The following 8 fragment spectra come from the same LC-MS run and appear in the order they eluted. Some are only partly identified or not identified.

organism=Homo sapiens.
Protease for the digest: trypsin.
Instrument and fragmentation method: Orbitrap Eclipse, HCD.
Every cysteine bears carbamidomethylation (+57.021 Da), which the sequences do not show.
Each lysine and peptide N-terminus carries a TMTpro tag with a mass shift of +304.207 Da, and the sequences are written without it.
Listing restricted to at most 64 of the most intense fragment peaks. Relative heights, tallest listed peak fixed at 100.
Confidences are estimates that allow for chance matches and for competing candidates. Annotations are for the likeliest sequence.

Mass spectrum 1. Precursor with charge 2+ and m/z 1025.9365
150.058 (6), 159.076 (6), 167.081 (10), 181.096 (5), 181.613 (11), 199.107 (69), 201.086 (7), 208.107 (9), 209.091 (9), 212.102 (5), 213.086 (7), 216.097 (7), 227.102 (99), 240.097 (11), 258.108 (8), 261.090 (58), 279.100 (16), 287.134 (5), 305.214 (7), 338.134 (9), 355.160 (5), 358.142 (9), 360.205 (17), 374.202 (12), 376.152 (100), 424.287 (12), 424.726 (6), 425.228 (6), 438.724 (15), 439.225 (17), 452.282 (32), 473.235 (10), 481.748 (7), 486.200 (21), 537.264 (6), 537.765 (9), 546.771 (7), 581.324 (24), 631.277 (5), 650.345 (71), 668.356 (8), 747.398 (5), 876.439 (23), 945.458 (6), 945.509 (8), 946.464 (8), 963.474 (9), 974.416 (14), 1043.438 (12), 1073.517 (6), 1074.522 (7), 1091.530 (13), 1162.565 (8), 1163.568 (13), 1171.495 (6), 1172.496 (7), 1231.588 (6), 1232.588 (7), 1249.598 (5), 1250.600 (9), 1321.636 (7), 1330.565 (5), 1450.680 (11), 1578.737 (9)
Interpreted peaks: 150.058 y1 +M; 279.100 y2 +E; 376.152 y3 +P; 452.282 b1 +F; 581.324 b2 +E; 974.416 b5 +S[+79.9663]PE; 261.090 y2-H2O; 358.142 y3-H2O; 486.200 y4-H2O; 650.345 b3-H3PO4; 747.398 b4-H3PO4; 876.439 b5-H3PO4; 963.474 b6-H3PO4; 1043.438 b6-H2O; 1091.530 b7-H3PO4; 1171.495 b7-H2O; 1162.565 b8-H3PO4; 1249.598 b9-H3PO4; 424.287 a1; 159.076 internal-AS; 199.107 internal-PE-CO; 201.086 internal-AE; 209.091 internal-PE-H2O; 216.097 internal-SQ; 227.102 internal-PE; 240.097 internal-EQ-H2O; 258.108 internal-EQ; 287.134 internal-SQA; 355.160 internal-EQP; 305.214 tag ion; 1172.496 b7-H2O 13C
Peptide: FES[+79.9663]PESQASAEQPEM (prob. 99%)

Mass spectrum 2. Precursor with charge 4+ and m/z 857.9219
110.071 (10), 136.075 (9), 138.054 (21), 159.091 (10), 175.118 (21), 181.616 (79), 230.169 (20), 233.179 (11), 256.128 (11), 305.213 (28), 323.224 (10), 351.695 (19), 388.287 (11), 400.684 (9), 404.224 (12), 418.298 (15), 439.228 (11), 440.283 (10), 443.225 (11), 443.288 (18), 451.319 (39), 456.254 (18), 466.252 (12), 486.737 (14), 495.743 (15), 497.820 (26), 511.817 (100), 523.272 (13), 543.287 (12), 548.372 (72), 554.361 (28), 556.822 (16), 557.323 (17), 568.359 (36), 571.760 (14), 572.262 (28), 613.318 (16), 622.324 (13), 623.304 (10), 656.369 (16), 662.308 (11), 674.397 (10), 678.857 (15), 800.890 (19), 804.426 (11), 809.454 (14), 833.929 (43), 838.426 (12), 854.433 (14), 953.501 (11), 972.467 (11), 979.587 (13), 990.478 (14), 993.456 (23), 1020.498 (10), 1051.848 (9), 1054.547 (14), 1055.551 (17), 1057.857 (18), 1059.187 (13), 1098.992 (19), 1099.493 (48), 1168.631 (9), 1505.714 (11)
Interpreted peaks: 451.319 y1 +K; 548.372 y2 +P; 990.478 b7; 495.743 b7(2+); 623.304 b10(2+) +PSA; 443.225 b6-H2O(2+); 972.467 b7-H2O; 486.737 b7-H2O(2+); 1020.498 b18-H3PO4(2+); 110.071 H immonium; 159.091 W immonium; 305.213 tag ion
Peptide: SHSESASPSALSSS[+79.9663]PNNLSPTGWSQPK (prob. 35%); alternatively SHSESASPSALSS[+79.9663]SPNNLSPTGWSQPK (prob. 10%); alternatively SHSESASPSALS[+79.9663]SSPNNLSPTGWSQPK (prob. 5%); alternatively SHSESASPSALSSSPNNLS[+79.9663]PTGWSQPK (prob. 5%)

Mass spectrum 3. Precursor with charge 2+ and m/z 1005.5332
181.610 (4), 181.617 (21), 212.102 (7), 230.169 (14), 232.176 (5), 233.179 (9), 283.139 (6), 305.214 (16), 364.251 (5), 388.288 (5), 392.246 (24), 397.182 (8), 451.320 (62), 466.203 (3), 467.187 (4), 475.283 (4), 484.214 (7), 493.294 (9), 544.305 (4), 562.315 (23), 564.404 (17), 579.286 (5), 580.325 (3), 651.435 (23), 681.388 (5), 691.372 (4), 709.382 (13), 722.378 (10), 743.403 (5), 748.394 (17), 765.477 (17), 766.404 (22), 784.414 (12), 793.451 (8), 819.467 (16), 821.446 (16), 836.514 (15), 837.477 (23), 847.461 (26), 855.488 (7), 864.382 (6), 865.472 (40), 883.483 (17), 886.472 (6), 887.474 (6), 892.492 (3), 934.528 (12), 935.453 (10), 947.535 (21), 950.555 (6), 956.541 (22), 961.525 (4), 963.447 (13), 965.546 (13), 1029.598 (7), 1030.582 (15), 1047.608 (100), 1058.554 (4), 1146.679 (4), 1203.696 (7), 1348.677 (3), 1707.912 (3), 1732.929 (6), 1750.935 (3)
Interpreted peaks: 451.320 y1 +K; 564.404 y2 +I; 651.435 y3 +S; 765.477 y4 +N; 836.514 y5 +A; 950.555 y6 +N; 1047.608 y7 +P; 1146.679 y8 +V; 1203.696 y9 +G; 392.246 b1 +S; 493.294 b2 +T; 864.382 b5 +S[+79.9663]FG; 963.447 b6 +V; 1029.598 y7-H2O; 1030.582 y7-NH3; 475.283 b2-H2O; 562.315 b3-H3PO4; 709.382 b4-H3PO4; 766.404 b5-H3PO4; 865.472 b6-H3PO4; 1348.677 b11-H3PO4; 364.251 a1; 935.453 a6; 956.541 prec-H3PO4(2+); 212.102 internal-PN; 283.139 internal-PNA; 397.182 internal-PNAN; 484.214 internal-PNANS; 305.214 tag ion
Peptide: STS[+79.9663]FGVPNANSIK (prob. 98%)

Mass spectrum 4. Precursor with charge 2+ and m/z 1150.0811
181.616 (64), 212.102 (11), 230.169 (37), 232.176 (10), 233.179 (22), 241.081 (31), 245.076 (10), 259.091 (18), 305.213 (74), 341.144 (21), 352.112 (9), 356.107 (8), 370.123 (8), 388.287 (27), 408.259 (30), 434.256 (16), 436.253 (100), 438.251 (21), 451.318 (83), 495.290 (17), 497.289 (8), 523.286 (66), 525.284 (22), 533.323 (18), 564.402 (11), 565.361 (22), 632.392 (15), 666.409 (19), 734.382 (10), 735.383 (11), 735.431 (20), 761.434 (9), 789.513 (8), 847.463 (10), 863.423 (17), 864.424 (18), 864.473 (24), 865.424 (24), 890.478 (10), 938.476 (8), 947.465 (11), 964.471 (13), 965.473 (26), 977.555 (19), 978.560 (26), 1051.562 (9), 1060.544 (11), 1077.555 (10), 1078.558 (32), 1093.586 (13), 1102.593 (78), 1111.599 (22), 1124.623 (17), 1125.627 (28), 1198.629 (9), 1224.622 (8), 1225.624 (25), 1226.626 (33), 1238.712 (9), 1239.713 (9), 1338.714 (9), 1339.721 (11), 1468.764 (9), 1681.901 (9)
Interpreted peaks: 451.318 y1 +K; 565.361 y2 +N; 666.409 y3 +T; 436.253 b1 +M; 523.286 b2 +S; 734.382 b4 +PN; 863.423 b5 +E; 964.471 b6 +T; 1077.555 b7 +L; 1224.622 b8 +F; 735.431 y4-H3PO4; 864.473 y5-H3PO4; 977.555 y6-H3PO4; 1124.623 y7-H3PO4; 408.259 a1; 495.290 a2; 341.144 internal-PNE; 305.213 tag ion; 864.424 b5 13C
Peptide: MSPNETLFLES[+79.9663]TNK (prob. 98%)

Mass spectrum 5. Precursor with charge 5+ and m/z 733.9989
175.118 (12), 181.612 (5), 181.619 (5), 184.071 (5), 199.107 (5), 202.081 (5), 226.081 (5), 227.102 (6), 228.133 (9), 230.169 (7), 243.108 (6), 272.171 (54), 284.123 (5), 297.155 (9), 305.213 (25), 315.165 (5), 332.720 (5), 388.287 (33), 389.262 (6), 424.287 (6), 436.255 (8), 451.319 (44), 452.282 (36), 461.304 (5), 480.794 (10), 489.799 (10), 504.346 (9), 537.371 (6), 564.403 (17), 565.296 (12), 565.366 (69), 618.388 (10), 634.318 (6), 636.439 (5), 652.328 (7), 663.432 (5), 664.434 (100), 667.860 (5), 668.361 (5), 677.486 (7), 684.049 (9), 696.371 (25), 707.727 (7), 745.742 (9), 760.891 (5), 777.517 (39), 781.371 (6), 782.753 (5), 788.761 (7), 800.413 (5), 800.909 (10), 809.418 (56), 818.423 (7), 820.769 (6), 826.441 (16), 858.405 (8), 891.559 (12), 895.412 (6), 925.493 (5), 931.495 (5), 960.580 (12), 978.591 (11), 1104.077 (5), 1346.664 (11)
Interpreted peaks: 175.118 y1 +R; 272.171 y2 +P; 858.405 y15(2+); 452.282 b1 +F; 565.366 b2 +I; 664.434 b3 +V; 777.517 b4 +L; 891.559 b5 +N; 978.591 b6 +S; 667.860 y12-H3PO4(2+); 696.371 y13-H3PO4(2+); 760.891 y14-H3PO4(2+); 809.418 y15-H3PO4(2+); 960.580 b6-H2O; 424.287 a1; 537.371 a2; 636.439 a3; 184.071 internal-NS-H2O; 199.107 internal-PE-CO; 202.081 internal-NS; 227.102 internal-PE; 228.133 internal-LN; 243.108 internal-NQ; 284.123 internal-PEG; 297.155 internal-LNS-H2O; 315.165 internal-LNS; 504.346 internal-AK; 618.388 internal-NAK; 305.213 tag ion; 668.361 y12-H3PO4(2+) 13C
Peptide: FIVLNSLNQNAKPEGPEQAELGRLS[+79.9663]PR (prob. 90%)

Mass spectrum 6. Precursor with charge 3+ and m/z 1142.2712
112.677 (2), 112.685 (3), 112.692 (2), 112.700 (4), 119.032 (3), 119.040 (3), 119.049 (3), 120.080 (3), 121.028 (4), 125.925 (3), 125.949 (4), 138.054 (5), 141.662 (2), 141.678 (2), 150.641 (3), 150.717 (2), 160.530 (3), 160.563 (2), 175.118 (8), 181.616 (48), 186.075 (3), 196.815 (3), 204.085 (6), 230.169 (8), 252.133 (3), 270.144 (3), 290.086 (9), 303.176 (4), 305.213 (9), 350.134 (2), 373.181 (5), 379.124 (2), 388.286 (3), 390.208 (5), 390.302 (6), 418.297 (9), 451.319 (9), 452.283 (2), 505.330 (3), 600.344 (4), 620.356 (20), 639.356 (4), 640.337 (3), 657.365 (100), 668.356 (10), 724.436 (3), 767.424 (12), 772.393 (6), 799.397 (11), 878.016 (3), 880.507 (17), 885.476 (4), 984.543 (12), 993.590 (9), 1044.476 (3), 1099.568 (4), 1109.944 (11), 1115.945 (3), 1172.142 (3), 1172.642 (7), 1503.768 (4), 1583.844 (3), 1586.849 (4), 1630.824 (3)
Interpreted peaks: 175.118 y1 +R; 303.176 y2 +Q; 390.208 y3 +S; 600.344 y5 +PI; 657.365 y6 +G; 772.393 y7 +D; 885.476 y8 +I; 984.543 y9 +V; 1099.568 y10 +D; 1503.768 y14; 418.297 b1 +L; 505.330 b2 +S; 620.356 b3 +D; 767.424 b4 +F; 880.507 b5 +L; 993.590 b6 +I; 878.016 b12(2+); 373.181 y3-NH3; 639.356 y6-H2O; 640.337 y6-NH3; 1172.142 b18-H3PO4(2+); 390.302 a1; 350.134 internal-SDF; 120.080 F immonium; 305.213 tag ion; 1172.642 b18-H3PO4(2+) 13C
Peptide: LSDFLITGGGKGS[+79.9663]GFSLDVIDGPISQR (prob. 75%); alternatively LSDFLITGGGKGSGFS[+79.9663]LDVIDGPISQR (prob. 15%); alternatively LSDFLIT[+79.9663]GGGKGSGFSLDVIDGPISQR (prob. 5%)

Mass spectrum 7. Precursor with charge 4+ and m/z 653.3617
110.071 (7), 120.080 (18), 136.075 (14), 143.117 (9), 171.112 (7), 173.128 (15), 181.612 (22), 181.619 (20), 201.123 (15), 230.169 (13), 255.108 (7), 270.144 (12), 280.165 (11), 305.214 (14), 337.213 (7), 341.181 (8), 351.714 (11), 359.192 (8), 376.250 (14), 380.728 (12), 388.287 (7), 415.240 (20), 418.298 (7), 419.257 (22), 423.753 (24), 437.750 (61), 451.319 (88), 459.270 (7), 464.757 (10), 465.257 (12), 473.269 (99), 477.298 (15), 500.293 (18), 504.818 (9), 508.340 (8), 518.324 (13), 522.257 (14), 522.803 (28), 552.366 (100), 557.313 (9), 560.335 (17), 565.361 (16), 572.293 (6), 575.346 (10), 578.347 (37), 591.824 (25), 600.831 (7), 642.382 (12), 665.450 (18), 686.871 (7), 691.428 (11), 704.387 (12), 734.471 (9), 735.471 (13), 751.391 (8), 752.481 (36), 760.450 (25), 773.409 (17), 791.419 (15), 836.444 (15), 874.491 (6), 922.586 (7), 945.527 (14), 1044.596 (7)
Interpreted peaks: 451.319 y1 +K; 552.366 y2 +T; 665.450 y3 +L; 752.481 y4 +S; 922.586 y6 +GL; 376.250 b1 +A; 477.298 b2 +T; 578.347 b3 +T; 691.428 b4 +L; 734.471 y4-H2O; 560.335 b3-H2O; 760.450 b5-H3PO4; 874.491 b6-H3PO4; 945.527 b7-H3PO4; 1044.596 b8-H3PO4; 359.192 internal-SSLA; 305.214 tag ion
Peptide: ATTLS[+79.9663]NAVSSLASTGLSLTK (prob. 98%)

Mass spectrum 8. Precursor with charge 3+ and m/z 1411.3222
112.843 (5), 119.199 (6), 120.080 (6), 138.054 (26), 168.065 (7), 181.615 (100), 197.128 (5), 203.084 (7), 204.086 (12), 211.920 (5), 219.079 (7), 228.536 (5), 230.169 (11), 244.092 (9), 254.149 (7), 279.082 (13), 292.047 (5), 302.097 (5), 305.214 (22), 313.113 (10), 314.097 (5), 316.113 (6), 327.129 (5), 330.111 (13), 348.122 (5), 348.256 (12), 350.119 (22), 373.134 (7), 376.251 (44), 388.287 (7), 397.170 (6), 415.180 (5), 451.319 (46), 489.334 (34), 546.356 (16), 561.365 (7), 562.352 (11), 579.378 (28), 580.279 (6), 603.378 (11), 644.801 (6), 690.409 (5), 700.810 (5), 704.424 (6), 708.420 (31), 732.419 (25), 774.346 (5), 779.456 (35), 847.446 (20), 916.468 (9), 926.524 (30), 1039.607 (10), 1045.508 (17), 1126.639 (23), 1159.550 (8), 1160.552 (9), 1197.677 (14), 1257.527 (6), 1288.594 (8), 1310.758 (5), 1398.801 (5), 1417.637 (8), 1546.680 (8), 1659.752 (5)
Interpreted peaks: 451.319 y1 +K; 579.378 y2 +Q; 708.420 y3 +E; 779.456 y4 +A; 926.524 y5 +F; 1039.607 y6 +L; 1126.639 y7 +S; 1197.677 y8 +A; 1310.758 y9 +L; 376.251 b1 +A; 489.334 b2 +L; 546.356 b3 +G; 603.378 b4 +G; 732.419 b5 +E; 847.446 b6 +D; 1257.527 b9 +S[+79.9663]EN; 561.365 y2-H2O; 562.352 y2-NH3; 690.409 y3-H2O; 916.468 b7-H3PO4; 1045.508 b8-H3PO4; 1159.550 b9-H3PO4; 1288.594 b10-H3PO4; 1417.637 b11-H3PO4; 1546.680 b12-H3PO4; 1659.752 b13-H3PO4; 348.256 a1; 704.424 a5; 203.084 internal-MA; 219.079 internal-AM[+15.9949]; 244.092 internal-EN; 279.082 internal-M[+15.9949]M; 302.097 internal-GED; 316.113 internal-DEA; 330.111 internal-EAM[+15.9949]-H2O; 348.122 internal-EAM[+15.9949]; 350.119 internal-AM[+15.9949]M; 373.134 internal-ENE; 415.180 internal-ELGD; 120.080 F immonium; 305.214 tag ion; 1160.552 b9-H3PO4 13C
Peptide: ALGGEDS[+79.9663]ENEEELGDEAM[+15.9949]MALDQSLASLFAEQK (prob. 50%); alternatively ALGGEDS[+79.9663]ENEEELGDEAMM[+15.9949]ALDQSLASLFAEQK (prob. 50%)